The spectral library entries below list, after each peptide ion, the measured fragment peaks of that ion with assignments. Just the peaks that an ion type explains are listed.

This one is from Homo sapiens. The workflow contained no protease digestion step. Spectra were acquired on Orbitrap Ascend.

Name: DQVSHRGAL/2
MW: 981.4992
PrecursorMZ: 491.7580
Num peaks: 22
110.07 1 imm. H
129.07 2 internal-GA
216.10 1 a2
226.08 5 b2-H2O
227.07 8 b2-NH3
244.09 30 b2
343.16 4 b3
416.26 5 y4
425.24 4 y8-H2O++
425.73 9 y8-NH3++
553.32 10 y5
622.34 1 y6-H2O
623.33 1 y6-NH3
640.35 63 y6
721.41 2 y7-H2O
722.40 1 y7-NH3
723.35 3 b6
739.42 54 y7
780.37 4 b7
851.41 8 b8
867.48 6 y8
982.51 100 parent
How sure: 99%